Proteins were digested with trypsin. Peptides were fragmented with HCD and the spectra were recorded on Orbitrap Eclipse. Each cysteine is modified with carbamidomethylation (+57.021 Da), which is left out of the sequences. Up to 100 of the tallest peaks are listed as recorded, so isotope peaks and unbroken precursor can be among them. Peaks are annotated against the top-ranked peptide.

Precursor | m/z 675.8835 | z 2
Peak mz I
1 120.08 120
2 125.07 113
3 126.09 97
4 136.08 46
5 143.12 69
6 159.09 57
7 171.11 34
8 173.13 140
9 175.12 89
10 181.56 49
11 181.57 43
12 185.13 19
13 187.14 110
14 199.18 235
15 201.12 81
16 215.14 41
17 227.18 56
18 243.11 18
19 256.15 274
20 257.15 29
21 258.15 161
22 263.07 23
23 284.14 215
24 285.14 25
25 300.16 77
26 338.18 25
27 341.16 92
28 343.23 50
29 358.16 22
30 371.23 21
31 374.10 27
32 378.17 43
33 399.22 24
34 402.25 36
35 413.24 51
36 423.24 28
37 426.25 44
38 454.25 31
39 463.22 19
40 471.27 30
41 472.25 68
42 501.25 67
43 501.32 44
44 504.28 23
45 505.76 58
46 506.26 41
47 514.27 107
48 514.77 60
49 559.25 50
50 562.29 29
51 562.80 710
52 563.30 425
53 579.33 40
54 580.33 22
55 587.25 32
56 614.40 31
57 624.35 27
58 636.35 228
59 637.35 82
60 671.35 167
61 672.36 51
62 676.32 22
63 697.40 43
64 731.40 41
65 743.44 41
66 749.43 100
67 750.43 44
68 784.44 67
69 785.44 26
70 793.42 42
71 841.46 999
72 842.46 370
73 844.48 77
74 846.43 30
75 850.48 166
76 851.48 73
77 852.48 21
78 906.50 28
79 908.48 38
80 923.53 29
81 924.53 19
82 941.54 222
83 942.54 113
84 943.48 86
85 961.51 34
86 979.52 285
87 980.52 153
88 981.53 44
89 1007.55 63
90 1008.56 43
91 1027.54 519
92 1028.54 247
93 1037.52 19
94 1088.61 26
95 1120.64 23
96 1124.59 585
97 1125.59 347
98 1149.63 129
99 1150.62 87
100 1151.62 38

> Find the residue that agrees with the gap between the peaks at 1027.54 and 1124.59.
gap=97.05; residue=proline (P); residue mass=97.05

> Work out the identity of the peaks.
mz,ion
841.46,y6
562.80,y8^2
1124.59,y8
1027.54,y7
563.30,y8^2 13C
842.46,y6 13C
1125.59,y8 13C
256.15,PW-CO internal
1028.54,y7 13C
199.18,a2
284.14,PW internal
671.35,y4
514.27,y7^2
126.09,Imm-K(ac)-NH3
341.16,PWG internal
175.12,y1
143.12,Imm-K(ac)
784.44,y5
501.25,y3
514.77,y7^2 13C
505.76,y7-NH3^2
159.09,Imm-W
227.18,b2
672.36,y4 13C
136.08,Imm-Y
506.26,y7-NH3^2 13C
171.11,GI internal
454.25,IPWG internal
257.15,PW-CO internal 13C
624.35,PWGIK[Acetyl] internal
785.44,y5 13C
338.18,y2
285.14,PW internal 13C
504.28,GIK[Acetyl]Y internal

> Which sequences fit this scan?
LIPWGIK[Acetyl]YYR (prob. 99%)

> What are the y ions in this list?
y1, y2, y3, y4, y5, y6, y7 and y8.

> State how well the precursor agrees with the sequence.
Calculated m/z: 675.8821; error: +2.1 ppm.

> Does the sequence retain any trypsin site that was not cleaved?
None present.